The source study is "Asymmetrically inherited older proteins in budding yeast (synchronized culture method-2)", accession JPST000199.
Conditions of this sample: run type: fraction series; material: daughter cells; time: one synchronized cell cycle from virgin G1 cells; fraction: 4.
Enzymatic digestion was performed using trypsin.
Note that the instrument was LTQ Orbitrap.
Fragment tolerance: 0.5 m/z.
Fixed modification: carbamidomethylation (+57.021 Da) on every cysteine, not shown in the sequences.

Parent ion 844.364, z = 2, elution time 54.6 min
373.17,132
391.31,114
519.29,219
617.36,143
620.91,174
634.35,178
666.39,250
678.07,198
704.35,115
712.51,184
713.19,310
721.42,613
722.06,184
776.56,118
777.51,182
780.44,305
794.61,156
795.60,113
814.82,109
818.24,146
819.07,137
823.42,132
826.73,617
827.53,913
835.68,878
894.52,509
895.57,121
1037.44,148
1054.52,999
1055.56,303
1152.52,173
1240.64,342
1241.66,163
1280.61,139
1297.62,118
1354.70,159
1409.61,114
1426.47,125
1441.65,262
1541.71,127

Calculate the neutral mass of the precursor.
The m/z less the proton mass (1.00728), all multiplied by 2, is 1686.713 Da.

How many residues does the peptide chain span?
Its length is 13 residues.

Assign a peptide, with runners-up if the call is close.
VFSNWCNNFQEDK - near certain, 99%

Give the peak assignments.
391.31 [y3], 519.29 [y4], 666.39 [y5], 780.44 [y6], 894.52 [y7], 1054.52 [y8], 1240.64 [y9], 620.91 [y9++], 1354.70 [y10], 678.07 [y10++], 1441.65 [y11], 721.42 [y11++], 634.35 [b5], 1297.62 [b10], 1541.71 [b12], 373.17 [y3-H2O], 1037.44 [y8-NH3], 712.51 [y11-H2O++], 617.36 [b5-NH3], 1152.52 [b9-NH3], 1280.61 [b10-NH3], 1409.61 [b11-NH3], 835.68 [precursor-H2O++], 895.57 [y7 13C], 1055.56 [y8 13C], 1241.66 [y9 13C]

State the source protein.
AP-3 complex subunit delta (APL5, Q08951), residues 558 to 570.

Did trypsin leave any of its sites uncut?
No site was missed.

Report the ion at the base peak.
m/z 1054.52 corresponds to y8, i.e. the last 8 residues (CNNFQEDK), charge 1+.

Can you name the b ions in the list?
b5, b10 and b12.